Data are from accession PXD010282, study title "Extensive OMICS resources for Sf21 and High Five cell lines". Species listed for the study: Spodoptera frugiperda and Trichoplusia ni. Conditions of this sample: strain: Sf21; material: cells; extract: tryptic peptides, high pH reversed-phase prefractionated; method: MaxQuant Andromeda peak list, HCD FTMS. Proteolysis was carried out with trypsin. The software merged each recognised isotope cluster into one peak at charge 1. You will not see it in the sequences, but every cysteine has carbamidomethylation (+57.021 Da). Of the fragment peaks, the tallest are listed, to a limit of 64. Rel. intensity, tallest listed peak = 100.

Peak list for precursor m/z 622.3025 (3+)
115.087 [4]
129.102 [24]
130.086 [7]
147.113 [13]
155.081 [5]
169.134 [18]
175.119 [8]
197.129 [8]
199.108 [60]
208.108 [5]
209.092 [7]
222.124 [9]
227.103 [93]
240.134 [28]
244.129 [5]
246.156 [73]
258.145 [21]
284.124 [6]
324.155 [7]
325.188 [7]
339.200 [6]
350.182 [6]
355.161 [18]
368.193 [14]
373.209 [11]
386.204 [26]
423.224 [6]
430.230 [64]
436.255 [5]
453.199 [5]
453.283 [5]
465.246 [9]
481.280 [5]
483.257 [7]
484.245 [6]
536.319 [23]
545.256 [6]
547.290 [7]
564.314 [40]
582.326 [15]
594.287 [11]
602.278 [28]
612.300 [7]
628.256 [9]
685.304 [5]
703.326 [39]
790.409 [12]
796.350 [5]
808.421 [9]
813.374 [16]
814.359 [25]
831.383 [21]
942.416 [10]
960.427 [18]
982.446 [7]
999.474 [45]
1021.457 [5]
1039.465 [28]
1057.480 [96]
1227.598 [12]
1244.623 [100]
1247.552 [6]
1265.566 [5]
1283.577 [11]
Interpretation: EKQPVPEPEQTGDGPEK (secure, 99%)
PTMs: none | Chemical formula: C79H125N21O31 | Calculated monoisotopic mass: 1863.8850 Da | Cleavages seen: 13 of 16 | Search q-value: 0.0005 | Observed mass: 1863.886 Da
Assignments: {"129.102": "y1-H2O+", "130.086": "y1-NH3+", "147.113": "y1+", "155.081": "internal GP", "169.134": "internal PV-CO", "197.129": "internal PV", "199.108": "internal PE-CO", "209.092": "internal PE-H2O", "227.103": "internal PE", "240.134": "b2-H2O+", "258.145": "b2+", "284.124": "internal GPE", "324.155": "internal PEP", "325.188": "internal QPV", "355.161": "internal PEQ", "368.193": "b3-H2O+", "373.209": "y3+", "386.204": "b3+", "423.224": "internal PVPE", "430.230": "y4+", "453.199": "internal PEPE", "453.283": "internal KQPV", "465.246": "b4-H2O+", "483.257": "b4+", "545.256": "y5+", "564.314": "b5-H2O+", "582.326": "b5+", "602.278": "y6+", "628.256": "internal PEQTGD", "703.326": "y7+", "790.409": "b7-H2O+", "808.421": "b7+", "813.374": "y8-H2O+", "814.359": "y8-NH3+", "831.383": "y8+", "942.416": "y9-H2O+", "960.427": "y9+", "1039.465": "y10-H2O+", "1057.480": "y10+", "1265.566": "y12-H2O+", "1283.577": "y12+"}